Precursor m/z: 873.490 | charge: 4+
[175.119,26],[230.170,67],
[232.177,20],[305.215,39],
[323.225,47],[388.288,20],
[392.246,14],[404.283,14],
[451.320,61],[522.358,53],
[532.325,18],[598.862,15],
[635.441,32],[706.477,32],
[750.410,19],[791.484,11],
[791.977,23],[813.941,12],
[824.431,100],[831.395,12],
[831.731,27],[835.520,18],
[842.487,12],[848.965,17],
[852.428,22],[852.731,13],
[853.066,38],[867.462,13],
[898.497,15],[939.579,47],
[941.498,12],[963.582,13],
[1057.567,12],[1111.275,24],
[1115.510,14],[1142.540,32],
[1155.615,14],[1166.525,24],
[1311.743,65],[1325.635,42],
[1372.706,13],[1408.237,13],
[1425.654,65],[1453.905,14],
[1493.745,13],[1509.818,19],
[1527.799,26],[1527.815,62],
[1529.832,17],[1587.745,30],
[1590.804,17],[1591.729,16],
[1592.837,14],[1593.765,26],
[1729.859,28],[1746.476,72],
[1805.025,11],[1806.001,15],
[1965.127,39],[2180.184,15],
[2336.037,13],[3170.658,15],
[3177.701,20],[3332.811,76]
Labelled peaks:
451.320: y_1 +K[TMTpro]
522.358: y_2 +A
635.441: y_3 +L
706.477: y_4 +A
835.520: y_5 +E
963.582: y_6 +Q
791.484: y_9(2+) +EGK[TMTpro]
2180.184: y_15
392.246: b_1 +[TMTpro]-S
939.579: b_3 +K[TMTpro]D
598.862: b_6(2+) +SGL
1311.743: b_7 +D
1527.815: b_9 +SE
1509.818: b_9-H2O
305.215: cleaved tag
Peptide call: [TMTpro]-SK[TMTpro]DSGLDSEPAVDEGK[TMTpro]QEALAK[TMTpro]
ID confidence: 0.99
PTMs: a TMTpro tag on the N-terminus, a TMTpro tag on K2, a TMTpro tag on K16 and a TMTpro tag on K22; Monoisotopic mass: 3489.9309 Da; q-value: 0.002; Source protein: Alpha-protein kinase 3 (Alpk3, Q924C5); Position in protein: 1219-1240; Organism: Mus musculus

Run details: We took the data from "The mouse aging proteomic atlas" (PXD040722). The sample derives from Mus musculus. Experimental condition: strain: C57BL/6J; genotype: wild type; mixed in run: ages 6, 15, 24 and 30 months. The enzyme used for digestion was trypsin. The spectra were recorded on Orbitrap Fusion Lumos.